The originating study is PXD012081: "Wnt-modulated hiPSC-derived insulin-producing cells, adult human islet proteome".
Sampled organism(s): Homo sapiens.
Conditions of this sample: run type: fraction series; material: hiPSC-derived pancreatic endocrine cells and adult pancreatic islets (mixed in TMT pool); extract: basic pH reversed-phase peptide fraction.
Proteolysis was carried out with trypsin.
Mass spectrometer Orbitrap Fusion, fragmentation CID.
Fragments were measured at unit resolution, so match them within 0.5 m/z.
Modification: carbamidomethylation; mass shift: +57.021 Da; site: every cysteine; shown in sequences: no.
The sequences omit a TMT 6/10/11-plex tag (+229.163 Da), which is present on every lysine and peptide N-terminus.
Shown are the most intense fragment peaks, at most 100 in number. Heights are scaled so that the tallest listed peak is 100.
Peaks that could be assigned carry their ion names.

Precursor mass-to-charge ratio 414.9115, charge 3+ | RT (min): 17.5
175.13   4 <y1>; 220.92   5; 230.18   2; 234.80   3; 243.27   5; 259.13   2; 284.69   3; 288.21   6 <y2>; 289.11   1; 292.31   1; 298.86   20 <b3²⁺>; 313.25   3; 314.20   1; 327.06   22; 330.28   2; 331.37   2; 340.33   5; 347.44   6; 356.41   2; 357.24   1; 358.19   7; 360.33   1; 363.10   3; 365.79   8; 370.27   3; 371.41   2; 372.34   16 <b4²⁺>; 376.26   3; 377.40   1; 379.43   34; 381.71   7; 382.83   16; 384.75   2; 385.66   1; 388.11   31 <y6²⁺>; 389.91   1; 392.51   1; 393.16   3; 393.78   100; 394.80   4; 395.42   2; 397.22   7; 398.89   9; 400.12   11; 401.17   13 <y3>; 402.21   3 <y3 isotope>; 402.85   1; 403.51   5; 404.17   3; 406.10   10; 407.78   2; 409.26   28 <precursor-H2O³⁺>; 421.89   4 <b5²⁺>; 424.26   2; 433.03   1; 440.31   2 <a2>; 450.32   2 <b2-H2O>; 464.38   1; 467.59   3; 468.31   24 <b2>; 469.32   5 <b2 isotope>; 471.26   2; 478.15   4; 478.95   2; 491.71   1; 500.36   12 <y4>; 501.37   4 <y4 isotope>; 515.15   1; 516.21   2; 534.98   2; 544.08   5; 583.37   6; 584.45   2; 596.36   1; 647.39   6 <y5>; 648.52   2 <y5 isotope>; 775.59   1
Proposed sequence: THQM(ox)VLLR (prob. 0.99)
Mods: oxidation on M4 | Formula: C51[13C]4H96N15[15N]O14S | Precursor mass error: +0.8 ppm | Explained intensity: 34% | Protein: Nuclear pore complex protein Nup107 (NUP107, P57740) | Position in protein: 843-850 | Organism: Homo sapiens | Observed mass: 1241.713 Da | Stretches of unproven order: T1-H2